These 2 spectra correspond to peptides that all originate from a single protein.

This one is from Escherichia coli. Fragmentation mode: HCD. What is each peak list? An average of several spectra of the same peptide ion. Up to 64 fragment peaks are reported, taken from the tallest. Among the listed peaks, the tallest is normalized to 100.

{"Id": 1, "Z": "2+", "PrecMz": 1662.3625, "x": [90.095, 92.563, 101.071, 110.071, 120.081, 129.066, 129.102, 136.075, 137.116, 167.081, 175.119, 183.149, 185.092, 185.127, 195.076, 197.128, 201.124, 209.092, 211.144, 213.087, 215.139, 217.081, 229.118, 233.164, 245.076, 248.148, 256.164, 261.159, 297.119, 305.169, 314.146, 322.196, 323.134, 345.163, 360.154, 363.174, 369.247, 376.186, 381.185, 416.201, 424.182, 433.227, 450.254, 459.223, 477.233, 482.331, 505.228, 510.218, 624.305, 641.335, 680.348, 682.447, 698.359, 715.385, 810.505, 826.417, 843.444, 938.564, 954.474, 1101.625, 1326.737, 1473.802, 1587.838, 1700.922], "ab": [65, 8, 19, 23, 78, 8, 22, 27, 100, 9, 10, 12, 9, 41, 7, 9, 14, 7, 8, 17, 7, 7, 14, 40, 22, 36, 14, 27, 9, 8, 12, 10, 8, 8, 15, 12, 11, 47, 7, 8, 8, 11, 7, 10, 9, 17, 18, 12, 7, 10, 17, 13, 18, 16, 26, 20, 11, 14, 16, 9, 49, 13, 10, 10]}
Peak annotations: 120.081 imm F, 1326.737 y12, 376.186 b3, 185.127 y1, 233.164 a2, 136.075 imm Y, 261.159 b2, 810.505 y8, 245.076 internal-DE, 826.417 b7, 101.071 imm Q, 505.228 b4, 698.359 b6, 482.331 y4, 213.087 internal-PD, 680.348 b6-H2O, 954.474 b8, 360.154 internal-PDF, 256.164 y2, 938.564 y9, 229.118 internal-LD, 201.124 internal-SI, 1473.802 y13, 682.447 y6, 363.174 internal-DEK[+8.0142]-H2O, 314.146 internal-GQQ, 369.247 y3, 459.223 internal-PDFV, 641.335 b5, 1587.838 y14, 1700.922 y15, 322.196 internal-K[+8.0142]GQ, 1101.625 y10, 477.233 a4, 185.092 internal-PD-CO, 129.066 internal-GA, 424.182 internal-PNPD, 381.185 internal-DEK[+8.0142], 624.305 b5-NH3, 217.081 internal-DE-CO, 450.254 internal-K[+8.0142]GQQ
First choice: FLDEK[+8.0142]GQQPNPDFVLNFPQYQGASILLAR[+10.0083] (near certain)

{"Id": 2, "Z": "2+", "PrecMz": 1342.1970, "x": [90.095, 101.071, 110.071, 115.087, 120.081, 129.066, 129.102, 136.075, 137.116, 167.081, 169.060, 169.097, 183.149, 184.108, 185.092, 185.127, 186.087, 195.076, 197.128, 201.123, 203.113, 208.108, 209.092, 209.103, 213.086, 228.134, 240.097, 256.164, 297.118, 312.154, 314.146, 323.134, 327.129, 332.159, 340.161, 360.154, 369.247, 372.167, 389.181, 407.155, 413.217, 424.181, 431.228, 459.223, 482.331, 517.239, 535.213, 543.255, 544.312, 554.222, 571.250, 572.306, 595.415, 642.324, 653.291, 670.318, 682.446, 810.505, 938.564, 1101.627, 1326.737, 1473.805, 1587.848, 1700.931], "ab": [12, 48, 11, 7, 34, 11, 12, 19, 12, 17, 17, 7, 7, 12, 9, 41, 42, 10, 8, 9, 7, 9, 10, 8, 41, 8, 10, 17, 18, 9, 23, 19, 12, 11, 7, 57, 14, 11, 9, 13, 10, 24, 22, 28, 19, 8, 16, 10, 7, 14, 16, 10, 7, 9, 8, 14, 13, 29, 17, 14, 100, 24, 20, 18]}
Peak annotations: 1326.737 y12, 360.154 internal-PDF, 101.071 imm Q, 186.087 b2, 185.127 y1, 213.086 internal-PD, 120.081 imm F, 810.505 y8, 459.223 internal-PDFV, 424.181 internal-PNPD, 1473.805 y13, 314.146 b3, 1587.848 y14, 136.075 imm Y, 482.331 y4, 1700.931 y15, 297.118 b3-NH3, 169.060 b2-NH3, 938.564 y9, 256.164 y2, 571.250 internal-PNPDF, 369.247 y3, 1101.627 y10, 670.318 internal-PNPDFV, 682.446 y6, 327.129 internal-NPD, 129.066 internal-GA, 572.306 internal-PDFVL, 185.092 internal-PD-CO, 389.181 internal-PQY, 201.123 internal-SI, 517.239 internal-PQYQ, 228.134 internal-LN, 595.415 y5, 340.161 internal-QPN
First choice: GQQPNPDFVLNFPQYQGASILLAR[+10.0083] (near certain)

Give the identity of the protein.
3-isopropylmalate dehydratase small subunit (leuD, P30126).

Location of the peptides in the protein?
FLDEKGQQPNPDFVLNFPQYQGASILLAR (49-77), GQQPNPDFVLNFPQYQGASILLAR (54-77).

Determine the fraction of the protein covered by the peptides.
Out of 201 residues, 29; that is 14%.